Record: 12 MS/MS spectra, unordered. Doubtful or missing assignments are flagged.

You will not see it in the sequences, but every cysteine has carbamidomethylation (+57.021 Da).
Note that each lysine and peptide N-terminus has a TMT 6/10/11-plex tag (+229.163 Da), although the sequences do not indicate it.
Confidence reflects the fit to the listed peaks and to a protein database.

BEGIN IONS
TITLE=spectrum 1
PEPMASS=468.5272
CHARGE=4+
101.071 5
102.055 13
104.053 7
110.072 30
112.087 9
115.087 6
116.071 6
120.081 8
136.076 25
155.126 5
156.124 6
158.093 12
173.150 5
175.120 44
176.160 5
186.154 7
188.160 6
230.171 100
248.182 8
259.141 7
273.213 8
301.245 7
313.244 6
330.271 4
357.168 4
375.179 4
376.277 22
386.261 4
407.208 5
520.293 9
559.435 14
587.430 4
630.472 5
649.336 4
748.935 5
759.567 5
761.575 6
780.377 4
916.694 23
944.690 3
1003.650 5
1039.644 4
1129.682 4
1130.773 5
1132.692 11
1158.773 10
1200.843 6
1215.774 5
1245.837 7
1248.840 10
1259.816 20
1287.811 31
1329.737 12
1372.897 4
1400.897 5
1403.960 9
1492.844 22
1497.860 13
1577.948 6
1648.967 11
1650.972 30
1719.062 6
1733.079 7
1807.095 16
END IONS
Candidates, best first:
* KKM[+15.9949]MEIMTR (70%)
* KKMM[+15.9949]EIMTR (30%)
Taxon: Homo sapiens
Neutral mass: 1870.080 Da
Ion assignments, assuming the first: 230.171 whole tag, 175.120 y(1), 1287.811 b(5)-CH4SO, 916.694 a(2), 559.435 a(1), 102.055 imm. E, 158.093 y(1)-NH3, 1158.773 b(4)-CH4SO, 520.293 y(4), 112.087 imm. R-NH3, 104.053 imm. M, 259.141 y(2)-NH3, 407.208 y(3), 1400.897 b(6)-CH4SO, 649.336 y(5), 587.430 b(1), 780.377 y(6), 944.690 b(2)

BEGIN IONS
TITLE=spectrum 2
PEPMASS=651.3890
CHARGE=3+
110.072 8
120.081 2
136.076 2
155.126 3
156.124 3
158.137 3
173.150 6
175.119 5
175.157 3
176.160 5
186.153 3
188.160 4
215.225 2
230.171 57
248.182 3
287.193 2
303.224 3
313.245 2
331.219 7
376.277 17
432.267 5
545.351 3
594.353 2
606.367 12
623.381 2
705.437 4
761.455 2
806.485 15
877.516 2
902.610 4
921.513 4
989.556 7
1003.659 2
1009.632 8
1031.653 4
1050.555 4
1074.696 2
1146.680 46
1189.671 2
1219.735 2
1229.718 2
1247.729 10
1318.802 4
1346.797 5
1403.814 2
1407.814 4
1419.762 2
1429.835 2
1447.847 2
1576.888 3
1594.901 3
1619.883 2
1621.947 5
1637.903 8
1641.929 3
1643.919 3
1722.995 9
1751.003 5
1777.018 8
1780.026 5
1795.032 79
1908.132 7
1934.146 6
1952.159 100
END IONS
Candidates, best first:
* TTLKEDTVTEK (99%)
PTMs: only the fixed ones
Share of listed intensity explained: 59%
Taxon: Homo sapiens
Neutral mass: 1951.145 Da
Ion assignments: 1952.159 precursor, 230.171 whole tag, 1146.680 b(6), 376.277 y(1), 806.485 y(5), 606.367 y(3), 1247.729 b(7), 331.219 b(1), 1621.947 y(10), 432.267 b(2), 1346.797 b(8), 1031.653 b(5), 1318.802 a(8), 921.513 y(6), 1050.555 y(7), 705.437 y(4), 1407.814 y(8), 902.610 b(4), 1576.888 b(10), 545.351 b(3), 303.224 a(1), 1003.659 a(5), 1429.835 b(9)-H2O, 1219.735 a(7), 1447.847 b(9), 1229.718 b(7)-H2O

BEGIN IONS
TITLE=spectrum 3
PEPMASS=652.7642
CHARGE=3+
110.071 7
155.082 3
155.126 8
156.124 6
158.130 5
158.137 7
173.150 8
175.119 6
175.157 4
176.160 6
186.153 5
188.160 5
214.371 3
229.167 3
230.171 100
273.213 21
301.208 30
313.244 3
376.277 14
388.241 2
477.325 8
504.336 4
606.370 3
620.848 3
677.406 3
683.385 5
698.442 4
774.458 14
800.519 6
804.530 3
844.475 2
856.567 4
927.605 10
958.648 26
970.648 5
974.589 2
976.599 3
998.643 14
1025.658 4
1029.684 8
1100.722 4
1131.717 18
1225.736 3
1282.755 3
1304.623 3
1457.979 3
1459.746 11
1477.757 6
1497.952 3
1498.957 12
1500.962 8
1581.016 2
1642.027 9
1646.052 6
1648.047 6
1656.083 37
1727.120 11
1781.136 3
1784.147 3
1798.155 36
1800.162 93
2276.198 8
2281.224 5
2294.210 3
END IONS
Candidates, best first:
* APTKAAPKQK (99%)
PTMs: only the fixed ones
Share of listed intensity explained: 43%
Taxon: Homo sapiens
Neutral mass: 1955.271 Da
Ion assignments: 230.171 whole tag, 1656.083 y(9), 301.208 b(1), 958.648 y(4), 273.213 a(1), 998.643 b(6), 376.277 y(1), 927.605 b(5), 1029.684 y(5), 970.648 a(6), 856.567 b(4), 504.336 y(2), 698.442 internal PTKAA, 1100.722 y(6), 1457.979 y(7), 1581.016 b(9)

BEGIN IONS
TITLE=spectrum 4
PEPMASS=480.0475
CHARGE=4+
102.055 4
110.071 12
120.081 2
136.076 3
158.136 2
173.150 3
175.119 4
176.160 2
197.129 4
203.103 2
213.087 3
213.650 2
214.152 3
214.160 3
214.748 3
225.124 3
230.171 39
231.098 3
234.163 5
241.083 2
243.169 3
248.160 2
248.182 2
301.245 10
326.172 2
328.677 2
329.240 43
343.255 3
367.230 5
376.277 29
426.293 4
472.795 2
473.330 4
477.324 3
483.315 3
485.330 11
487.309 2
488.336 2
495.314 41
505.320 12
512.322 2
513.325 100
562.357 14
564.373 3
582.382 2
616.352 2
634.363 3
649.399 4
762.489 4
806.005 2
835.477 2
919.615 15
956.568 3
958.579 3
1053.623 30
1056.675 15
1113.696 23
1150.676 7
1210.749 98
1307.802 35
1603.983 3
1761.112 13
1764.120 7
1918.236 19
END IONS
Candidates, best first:
* VPSPPPGHKWK (99%)
PTMs: only the fixed ones
Share of listed intensity explained: 71%
Taxon: Homo sapiens
Neutral mass: 1916.161 Da
Ion assignments: 513.325 b(3), 1210.749 y(6), 329.240 b(1), 495.314 b(3)-H2O, 230.171 whole tag, 1307.802 y(7), 376.277 y(1), 1113.696 y(5), 1056.675 y(4), 919.615 y(3), 562.357 y(2), 110.071 imm. H, 485.330 a(3), 301.245 a(1), 426.293 b(2), 649.399 internal PGHK, 835.477 internal PGHKW

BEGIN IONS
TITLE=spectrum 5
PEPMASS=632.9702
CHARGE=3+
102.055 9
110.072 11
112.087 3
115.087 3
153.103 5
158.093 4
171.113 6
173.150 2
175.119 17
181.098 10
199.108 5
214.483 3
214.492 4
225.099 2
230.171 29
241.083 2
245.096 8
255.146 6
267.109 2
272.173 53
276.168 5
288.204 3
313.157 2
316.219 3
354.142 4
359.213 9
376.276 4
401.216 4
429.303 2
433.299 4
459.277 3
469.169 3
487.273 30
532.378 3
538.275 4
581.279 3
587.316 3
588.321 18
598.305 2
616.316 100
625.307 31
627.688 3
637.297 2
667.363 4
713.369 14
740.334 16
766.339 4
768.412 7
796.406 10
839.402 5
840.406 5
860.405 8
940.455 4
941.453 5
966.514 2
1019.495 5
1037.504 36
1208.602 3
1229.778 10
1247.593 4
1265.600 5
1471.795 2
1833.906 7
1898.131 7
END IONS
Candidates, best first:
* EQEPM[+15.9949]PTVDSHEPR (99%)
PTMs: oxidation on M5
Share of listed intensity explained: 81%
Taxon: Homo sapiens
Neutral mass: 1895.889 Da
Ion assignments: 616.316 b(3), 272.173 y(2), 1037.504 y(9), 625.307 y(5), 487.273 b(2), 230.171 whole tag, 588.321 a(3), 175.119 y(1), 740.334 y(6), 713.369 b(4), 110.072 imm. H, 181.098 internal PT-H2O, 796.406 b(5)-CH4SO, 102.055 imm. E, 359.213 b(1), 860.405 b(5), 245.096 internal PM[+15.9949], 171.113 internal PT-CO, 255.146 y(2)-NH3, 840.406 y(7) iso1, 839.402 y(7), 1019.495 y(9)-H2O, 199.108 internal PT, 158.093 y(1)-NH3, 401.216 y(3), 354.142 internal SHE, 940.455 y(8), 538.275 y(4), 112.087 imm. R-NH3, 1208.602 b(9)-CH4SO, 459.277 a(2), 469.169 internal DSHE, 637.297 internal PTVDSH, 598.305 b(3)-H2O, 313.157 y(5)++, 267.109 internal HE, 225.099 internal SH

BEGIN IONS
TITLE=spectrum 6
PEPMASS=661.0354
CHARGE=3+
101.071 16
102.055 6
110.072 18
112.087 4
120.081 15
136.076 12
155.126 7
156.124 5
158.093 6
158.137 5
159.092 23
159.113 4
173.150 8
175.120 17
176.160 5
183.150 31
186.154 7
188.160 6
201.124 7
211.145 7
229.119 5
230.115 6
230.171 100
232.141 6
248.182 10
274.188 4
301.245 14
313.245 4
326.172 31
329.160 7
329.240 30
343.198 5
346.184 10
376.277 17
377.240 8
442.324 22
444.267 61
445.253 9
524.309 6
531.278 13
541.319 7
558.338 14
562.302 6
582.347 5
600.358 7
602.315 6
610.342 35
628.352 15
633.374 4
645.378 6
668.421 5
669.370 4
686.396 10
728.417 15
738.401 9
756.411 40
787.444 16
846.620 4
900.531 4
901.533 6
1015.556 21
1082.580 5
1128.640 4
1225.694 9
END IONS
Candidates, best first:
* VDPSQPIDLTQLVNGR (99%)
PTMs: only the fixed ones
Share of listed intensity explained: 70%
Taxon: Homo sapiens
Neutral mass: 1980.084 Da
Ion assignments: 230.171 whole tag, 444.267 b(2), 756.411 b(5), 610.342 b(4)-H2O, 326.172 internal PID, 183.150 internal PI-CO, 329.240 b(1), 1015.556 y(9), 175.120 y(1), 101.071 imm. Q, 787.444 y(7), 728.417 a(5), 628.352 b(4), 558.338 y(5), 301.245 a(1), 686.396 y(6), 346.184 y(3), 445.253 y(4), 738.401 b(5)-H2O, 1225.694 y(11), 600.358 a(4), 201.124 internal ID-CO, 211.145 internal PI, 329.160 y(3)-NH3, 541.319 b(3), 232.141 y(2), 158.093 y(1)-NH3, 230.115 internal TQ, 343.198 internal LTQ, 229.119 internal ID, 900.531 y(8), 1128.640 y(10), 112.087 imm. R-NH3, 669.370 y(6)-NH3

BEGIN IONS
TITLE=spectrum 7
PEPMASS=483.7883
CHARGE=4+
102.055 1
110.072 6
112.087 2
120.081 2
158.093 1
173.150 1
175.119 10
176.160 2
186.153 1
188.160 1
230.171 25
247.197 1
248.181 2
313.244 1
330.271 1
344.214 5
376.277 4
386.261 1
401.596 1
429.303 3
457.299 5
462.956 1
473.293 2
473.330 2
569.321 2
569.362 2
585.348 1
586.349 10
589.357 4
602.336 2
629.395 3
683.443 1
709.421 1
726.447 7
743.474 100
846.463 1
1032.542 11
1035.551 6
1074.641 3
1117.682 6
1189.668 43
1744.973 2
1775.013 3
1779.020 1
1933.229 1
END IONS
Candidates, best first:
* NLMEKDPNKR (99%)
PTMs: only the fixed ones
Share of listed intensity explained: 73%
Taxon: Homo sapiens
Neutral mass: 1931.124 Da
Ion assignments: 743.474 y(4), 1189.668 b(6), 230.171 whole tag, 175.119 y(1), 726.447 y(4)-NH3, 344.214 b(1), 457.299 b(2), 629.395 y(3)-NH3, 1074.641 b(5), 429.303 a(2), 112.087 imm. R-NH3, 473.293 internal KD, 602.336 internal EKD, 569.362 internal PNK, 158.093 y(1)-NH3, 102.055 imm. E

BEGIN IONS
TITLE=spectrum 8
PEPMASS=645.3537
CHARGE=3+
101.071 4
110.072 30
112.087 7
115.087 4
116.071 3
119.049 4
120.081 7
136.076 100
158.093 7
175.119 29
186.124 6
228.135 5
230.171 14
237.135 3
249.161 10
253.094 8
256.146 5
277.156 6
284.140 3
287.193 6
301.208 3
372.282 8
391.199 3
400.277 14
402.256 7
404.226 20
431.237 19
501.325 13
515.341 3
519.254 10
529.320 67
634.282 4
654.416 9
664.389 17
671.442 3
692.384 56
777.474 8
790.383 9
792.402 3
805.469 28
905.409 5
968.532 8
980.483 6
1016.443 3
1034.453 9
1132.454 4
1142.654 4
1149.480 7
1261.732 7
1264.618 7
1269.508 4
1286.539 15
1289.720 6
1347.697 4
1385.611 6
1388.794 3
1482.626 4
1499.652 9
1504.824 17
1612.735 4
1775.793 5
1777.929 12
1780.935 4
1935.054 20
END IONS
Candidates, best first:
* ATIRPWSTFVDQQR (90%)
PTMs: only the fixed ones
Share of listed intensity explained: 19%
Taxon: Homo sapiens
Neutral mass: 1933.039 Da
Ion assignments: 175.119 y(1), 431.237 y(3), 230.171 whole tag, 654.416 b(4)-NH3, 120.081 imm. F, 402.256 b(2), 158.093 y(1)-NH3, 112.087 imm. R-NH3, 1261.732 a(9), 1289.720 b(9), 980.483 y(8), 101.071 imm. Q, 1142.654 b(8), 301.208 b(1), 671.442 b(4), 515.341 b(3), 792.402 y(6), 1388.794 b(10)

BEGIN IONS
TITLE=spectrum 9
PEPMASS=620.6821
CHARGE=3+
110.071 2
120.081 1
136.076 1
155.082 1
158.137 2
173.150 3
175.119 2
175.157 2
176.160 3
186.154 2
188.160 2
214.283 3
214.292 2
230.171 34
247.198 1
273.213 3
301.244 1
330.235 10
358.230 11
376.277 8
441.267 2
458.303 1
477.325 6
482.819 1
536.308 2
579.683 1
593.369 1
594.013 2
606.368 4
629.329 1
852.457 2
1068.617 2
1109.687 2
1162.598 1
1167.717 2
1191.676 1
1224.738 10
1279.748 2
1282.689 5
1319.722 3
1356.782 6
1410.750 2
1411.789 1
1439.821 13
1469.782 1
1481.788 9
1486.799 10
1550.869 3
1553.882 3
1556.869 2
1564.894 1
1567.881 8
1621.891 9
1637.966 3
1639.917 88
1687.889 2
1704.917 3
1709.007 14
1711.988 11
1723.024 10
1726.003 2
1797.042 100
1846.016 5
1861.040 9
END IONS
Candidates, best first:
* QM[+15.9949]MGGFKETK (45%)
* QMM[+15.9949]GGFKETK (45%)
Taxon: Homo sapiens
Neutral mass: 1859.024 Da
Ion assignments, assuming the first: 230.171 whole tag, 358.230 b(1), 330.235 a(1), 1224.738 y(7), 376.277 y(1), 477.325 y(2), 606.368 y(3), 1319.722 b(8)-CH4SO, 441.267 b(2)-CH4SO, 1167.717 y(6), 120.081 imm. F, 629.329 b(4)-CH4SO

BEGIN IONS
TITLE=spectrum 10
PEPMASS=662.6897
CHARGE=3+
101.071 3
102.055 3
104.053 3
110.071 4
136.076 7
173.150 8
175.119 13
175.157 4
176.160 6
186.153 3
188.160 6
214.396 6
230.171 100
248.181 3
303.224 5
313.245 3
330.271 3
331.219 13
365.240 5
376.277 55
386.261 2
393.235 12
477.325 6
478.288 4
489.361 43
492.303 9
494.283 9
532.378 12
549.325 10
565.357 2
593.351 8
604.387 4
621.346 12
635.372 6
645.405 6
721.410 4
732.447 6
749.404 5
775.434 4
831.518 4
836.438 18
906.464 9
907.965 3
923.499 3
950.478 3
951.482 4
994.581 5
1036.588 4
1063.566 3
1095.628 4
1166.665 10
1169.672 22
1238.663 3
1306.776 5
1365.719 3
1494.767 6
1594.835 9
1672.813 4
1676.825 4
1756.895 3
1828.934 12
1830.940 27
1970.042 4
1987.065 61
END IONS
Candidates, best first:
* YVEQSNLMMEKR (99%)
PTMs: only the fixed ones
Share of listed intensity explained: 37%
Taxon: Homo sapiens
Neutral mass: 1985.047 Da
Ion assignments: 230.171 whole tag, 836.438 b(5), 175.119 y(1), 621.346 b(3), 532.378 y(2), 393.235 b(1), 492.303 b(2), 593.351 a(3), 136.076 imm. Y, 1494.767 y(10), 749.404 b(4), 365.240 a(1), 775.434 y(4)-NH3, 1036.588 y(6), 721.410 a(4), 950.478 b(6), 101.071 imm. Q, 923.499 y(5), 102.055 imm. E, 1063.566 b(7), 104.053 imm. M, 1365.719 y(9)

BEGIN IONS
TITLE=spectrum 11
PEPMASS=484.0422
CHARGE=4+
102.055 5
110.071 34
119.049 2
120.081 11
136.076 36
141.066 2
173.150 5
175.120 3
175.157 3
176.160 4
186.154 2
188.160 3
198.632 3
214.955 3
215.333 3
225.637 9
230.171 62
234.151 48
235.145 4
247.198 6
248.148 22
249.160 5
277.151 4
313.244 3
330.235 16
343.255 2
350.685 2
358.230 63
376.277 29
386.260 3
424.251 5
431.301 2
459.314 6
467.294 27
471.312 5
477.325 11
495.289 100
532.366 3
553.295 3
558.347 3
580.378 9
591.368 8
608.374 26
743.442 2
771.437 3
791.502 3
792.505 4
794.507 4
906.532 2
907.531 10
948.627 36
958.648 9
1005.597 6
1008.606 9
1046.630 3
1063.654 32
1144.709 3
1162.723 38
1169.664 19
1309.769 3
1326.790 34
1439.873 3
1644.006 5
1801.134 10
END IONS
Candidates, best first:
* QHLYVDKNTK (99%)
PTMs: only the fixed ones
Share of listed intensity explained: 67%
Taxon: Homo sapiens
Neutral mass: 1932.140 Da
Ion assignments: 495.289 b(2), 358.230 b(1), 230.171 whole tag, 1162.723 y(6), 136.076 imm. Y, 948.627 y(4), 110.071 imm. H, 1063.654 y(5), 376.277 y(1), 467.294 a(2), 608.374 b(3), 248.148 b(2)++, 330.235 a(1), 477.325 y(2), 580.378 a(3), 591.368 y(3), 459.314 y(2)-H2O, 771.437 b(4), 1144.709 y(6)-H2O, 1046.630 y(5)-NH3, 743.442 a(4)

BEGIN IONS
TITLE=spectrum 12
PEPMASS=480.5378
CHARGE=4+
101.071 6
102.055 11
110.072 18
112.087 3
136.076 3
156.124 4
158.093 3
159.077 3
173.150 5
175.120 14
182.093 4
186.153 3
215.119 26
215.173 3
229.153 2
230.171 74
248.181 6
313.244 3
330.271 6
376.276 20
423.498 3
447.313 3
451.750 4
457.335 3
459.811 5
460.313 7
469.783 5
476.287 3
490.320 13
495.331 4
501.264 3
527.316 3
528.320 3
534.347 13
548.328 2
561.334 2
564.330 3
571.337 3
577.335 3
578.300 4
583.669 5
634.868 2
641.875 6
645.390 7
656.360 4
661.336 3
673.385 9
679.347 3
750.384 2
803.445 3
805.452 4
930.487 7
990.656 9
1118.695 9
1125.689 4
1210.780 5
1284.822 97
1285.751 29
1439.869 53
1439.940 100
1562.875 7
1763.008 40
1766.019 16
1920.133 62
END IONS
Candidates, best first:
* RGTEQEAAKNK (90%)
PTMs: only the fixed ones
Share of listed intensity explained: 23%
Taxon: Homo sapiens
Neutral mass: 1918.122 Da
Ion assignments: 230.171 whole tag, 376.276 y(1), 490.320 y(2), 102.055 imm. E, 1118.695 y(6), 673.385 b(4), 645.390 a(4), 930.487 b(6), 101.071 imm. Q, 459.811 y(4)++, 495.331 y(5)++, 656.360 b(4)-NH3, 476.287 precursor-NH3++++, 501.264 b(7)++, 112.087 imm. R-NH3, 527.316 b(3)-NH3

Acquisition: The sample was obtained from Homo sapiens. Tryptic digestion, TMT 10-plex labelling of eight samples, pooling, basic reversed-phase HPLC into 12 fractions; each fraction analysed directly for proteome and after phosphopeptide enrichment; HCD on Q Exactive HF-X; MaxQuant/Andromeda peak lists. For digestion, trypsin was used. Note that the instrument was Q Exactive HF-X. Multiply charged fragments may be listed at their singly charged m/z, since the data were charge-deconvoluted.